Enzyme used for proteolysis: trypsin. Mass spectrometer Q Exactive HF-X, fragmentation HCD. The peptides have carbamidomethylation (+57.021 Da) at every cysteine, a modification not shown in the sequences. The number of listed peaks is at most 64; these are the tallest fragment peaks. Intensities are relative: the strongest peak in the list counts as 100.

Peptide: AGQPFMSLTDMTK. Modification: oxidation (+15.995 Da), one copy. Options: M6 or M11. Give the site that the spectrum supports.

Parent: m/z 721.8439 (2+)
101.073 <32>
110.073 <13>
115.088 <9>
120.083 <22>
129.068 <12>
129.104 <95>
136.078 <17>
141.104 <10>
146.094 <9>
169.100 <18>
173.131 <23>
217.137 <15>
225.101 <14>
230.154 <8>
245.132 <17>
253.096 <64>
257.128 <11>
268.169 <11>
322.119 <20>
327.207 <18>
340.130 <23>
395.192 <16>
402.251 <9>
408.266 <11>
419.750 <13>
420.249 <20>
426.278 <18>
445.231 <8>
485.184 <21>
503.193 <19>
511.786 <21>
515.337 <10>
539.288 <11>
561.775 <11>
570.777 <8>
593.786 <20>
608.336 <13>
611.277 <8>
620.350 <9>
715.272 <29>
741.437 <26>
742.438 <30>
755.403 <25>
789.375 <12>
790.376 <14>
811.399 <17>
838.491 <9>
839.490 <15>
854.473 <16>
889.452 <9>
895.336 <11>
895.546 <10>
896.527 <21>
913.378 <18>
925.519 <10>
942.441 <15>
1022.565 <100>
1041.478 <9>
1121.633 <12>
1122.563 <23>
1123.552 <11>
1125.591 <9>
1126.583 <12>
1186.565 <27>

Site: M11. Peptide: AGQPFMSLTDM[Oxidation]TK. Modification at M11 explains y5 at 611.277 and y7 at 811.399; modification at M6 does not.

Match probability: 99%
Fragment annotation:
y5: 611.277
y7 +SL: 811.399
y8 +M: 942.441
y10 +PF: 1186.565
y10(2+): 593.786
b2 +AG: 129.068
b3 +Q: 257.128
y1-H2O: 129.104
y2-H2O: 230.154
y10-CH4SO: 1122.563
a2: 101.073
imm F: 120.083
Likely interfering peptide: DHSYPDPTKVPAVFTASTTK [z=3] - b2 253.096, b3 340.130, b4 503.193, y6 608.336, y7 755.403, y8 854.473, b8 913.378, y10 1022.565, b9 1041.478, y11 1121.633